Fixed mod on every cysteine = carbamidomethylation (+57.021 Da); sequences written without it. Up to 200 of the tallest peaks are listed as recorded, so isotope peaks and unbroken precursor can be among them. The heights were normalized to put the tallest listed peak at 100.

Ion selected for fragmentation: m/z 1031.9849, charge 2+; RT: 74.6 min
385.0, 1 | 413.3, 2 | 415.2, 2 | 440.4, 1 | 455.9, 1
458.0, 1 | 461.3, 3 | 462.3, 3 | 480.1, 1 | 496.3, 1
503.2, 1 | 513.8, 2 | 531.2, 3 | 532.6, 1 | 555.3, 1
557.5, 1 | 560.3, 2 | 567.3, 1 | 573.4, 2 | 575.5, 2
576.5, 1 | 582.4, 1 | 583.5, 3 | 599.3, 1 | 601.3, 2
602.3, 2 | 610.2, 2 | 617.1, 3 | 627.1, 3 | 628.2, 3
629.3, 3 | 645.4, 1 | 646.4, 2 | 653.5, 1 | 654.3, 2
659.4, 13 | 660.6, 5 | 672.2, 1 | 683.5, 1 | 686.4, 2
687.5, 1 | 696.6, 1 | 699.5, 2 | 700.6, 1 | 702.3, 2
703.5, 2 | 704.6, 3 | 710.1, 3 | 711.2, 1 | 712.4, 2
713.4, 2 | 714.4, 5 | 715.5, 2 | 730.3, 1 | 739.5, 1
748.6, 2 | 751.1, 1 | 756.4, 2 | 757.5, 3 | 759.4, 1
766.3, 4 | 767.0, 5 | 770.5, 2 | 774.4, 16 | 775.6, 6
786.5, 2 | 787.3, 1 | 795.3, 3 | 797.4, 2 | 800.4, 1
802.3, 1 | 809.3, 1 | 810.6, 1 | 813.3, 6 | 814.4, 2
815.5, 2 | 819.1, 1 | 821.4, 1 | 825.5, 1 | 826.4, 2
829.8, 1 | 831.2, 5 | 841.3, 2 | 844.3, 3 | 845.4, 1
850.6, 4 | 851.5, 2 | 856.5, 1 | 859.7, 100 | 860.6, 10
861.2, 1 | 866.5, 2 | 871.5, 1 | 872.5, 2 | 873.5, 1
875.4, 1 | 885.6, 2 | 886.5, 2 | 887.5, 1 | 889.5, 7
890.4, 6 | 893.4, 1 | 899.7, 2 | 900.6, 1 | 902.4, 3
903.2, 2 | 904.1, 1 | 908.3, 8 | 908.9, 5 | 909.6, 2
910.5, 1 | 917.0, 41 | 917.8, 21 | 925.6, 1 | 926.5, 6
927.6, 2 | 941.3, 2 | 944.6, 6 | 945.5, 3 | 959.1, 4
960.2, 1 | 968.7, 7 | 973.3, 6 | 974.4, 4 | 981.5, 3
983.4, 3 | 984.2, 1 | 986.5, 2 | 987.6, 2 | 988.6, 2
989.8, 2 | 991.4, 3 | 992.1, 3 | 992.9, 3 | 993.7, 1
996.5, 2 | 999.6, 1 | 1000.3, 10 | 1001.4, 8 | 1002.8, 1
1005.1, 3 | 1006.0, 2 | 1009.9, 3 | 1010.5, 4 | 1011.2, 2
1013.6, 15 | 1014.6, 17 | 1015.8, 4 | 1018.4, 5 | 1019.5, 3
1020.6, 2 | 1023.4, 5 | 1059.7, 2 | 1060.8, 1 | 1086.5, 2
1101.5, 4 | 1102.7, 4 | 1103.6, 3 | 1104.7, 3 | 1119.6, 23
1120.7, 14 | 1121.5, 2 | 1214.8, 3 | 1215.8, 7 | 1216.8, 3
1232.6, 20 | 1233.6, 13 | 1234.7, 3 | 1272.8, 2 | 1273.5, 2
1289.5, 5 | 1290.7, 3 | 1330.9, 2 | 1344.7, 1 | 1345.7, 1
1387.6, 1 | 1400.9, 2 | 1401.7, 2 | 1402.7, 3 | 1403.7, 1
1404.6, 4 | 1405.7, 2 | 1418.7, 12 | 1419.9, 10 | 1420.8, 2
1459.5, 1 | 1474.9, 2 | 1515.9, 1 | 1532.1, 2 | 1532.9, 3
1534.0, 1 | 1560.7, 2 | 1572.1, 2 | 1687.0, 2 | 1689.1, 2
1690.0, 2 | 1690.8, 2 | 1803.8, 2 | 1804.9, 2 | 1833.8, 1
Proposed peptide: TEN(+0.98)GELWLTEDDRENLK
Match confidence: high, 90%
Next best: none
Formula: C87H135N23O35
Mass error: +3.0 ppm
Matched intensity: 40%
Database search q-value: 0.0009
Taxon: Thermaerobacillus caldiproteolyticus
Observed mass: 2061.955 Da
Order taken from the database: G4-L6, T9-E10, R13-K17
Annotated peaks:
659.4	y(5)
774.4	y(6)
889.5	y(7)
1119.6	y(9)
1232.6	y(10)
1418.7	y(11)
859.7	y(14)(2+)
917.0	y(15)(2+)
981.5	y(16)(2+)
1289.5	b(11)
1404.6	b(12)
872.5	y(7)-17
1101.5	y(9)-18
1401.7	y(11)-17
813.3	b(7)-18
926.5	b(8)-18
775.6	y(6) iso1
873.5	y(7)-17 iso1
1120.7	y(9) iso1
1233.6	y(10) iso1
1405.7	b(12) iso1
1419.9	y(11) iso1

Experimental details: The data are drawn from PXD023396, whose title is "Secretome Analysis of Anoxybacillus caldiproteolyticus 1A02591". The specimen is from Thermaerobacillus caldiproteolyticus. The sample: strain: 1A02591; material: culture supernatant (secretome); medium: casein medium (0.3% casein, 0.2% yeast extract, artificial seawater, pH 7.5); time: 12 h growth at 55°C; extract: TCA/acetone precipitated proteins, trypsin digest; genome: JAEILW000000000. Cleavage enzyme: trypsin. Precursors were fragmented using CID; instrument: LTQ Orbitrap Elite. Expect fragment mass errors of up to 0.5 m/z.